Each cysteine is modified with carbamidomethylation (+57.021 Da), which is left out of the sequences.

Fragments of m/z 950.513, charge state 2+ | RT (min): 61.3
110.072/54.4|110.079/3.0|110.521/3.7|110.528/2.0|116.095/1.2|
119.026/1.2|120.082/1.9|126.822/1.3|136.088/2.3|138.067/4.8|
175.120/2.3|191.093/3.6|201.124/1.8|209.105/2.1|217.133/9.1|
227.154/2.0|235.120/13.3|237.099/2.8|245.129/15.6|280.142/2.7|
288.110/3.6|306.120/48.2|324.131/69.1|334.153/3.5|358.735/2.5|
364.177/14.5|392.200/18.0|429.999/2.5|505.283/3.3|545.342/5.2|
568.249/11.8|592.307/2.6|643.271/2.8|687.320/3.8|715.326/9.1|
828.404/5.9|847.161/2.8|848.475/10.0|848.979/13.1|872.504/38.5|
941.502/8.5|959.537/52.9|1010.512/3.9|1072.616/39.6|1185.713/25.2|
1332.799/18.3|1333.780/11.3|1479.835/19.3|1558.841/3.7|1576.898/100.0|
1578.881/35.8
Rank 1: DAHPFFLLSPVMGLLSR [99%]
Modified residues: none
Elemental formula: C89H138N22O22S
Theoretical neutral mass: 1899.0077 Da
Explained intensity: 80%
Backbone bonds with an ion: 9 of 16
From protein: Protein phosphatase 1 regulatory subunit 15A (PPP1R15A, O75807)
Protein positions: 15-31
Organism: Homo sapiens
Residues the ladder does not order: D1-H3, P10-M12, G13-S16
Annotated peaks: [(175.120, "y1"), (545.342, "y5"), (872.504, "y8"), (959.537, "y9"), (1072.616, "y10"), (1185.713, "y11"), (1479.835, "y13"), (1576.898, "y14"), (324.131, "b3"), (568.249, "b5"), (715.326, "b6"), (828.404, "b7"), (941.502, "b8"), (245.129, "y2-NH3"), (848.475, "y15-H2O++"), (848.979, "y15-NH3++"), (306.120, "b3-H2O"), (1010.512, "b9-H2O"), (201.124, "internal LS"), (209.105, "internal AH"), (235.120, "internal HP"), (392.200, "internal PFF"), (505.283, "internal PFFL"), (110.072, "imm H"), (120.082, "imm F")]

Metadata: The sample material stems from Homo sapiens. The protease used was trypsin. Fragmentation was carried out by HCD.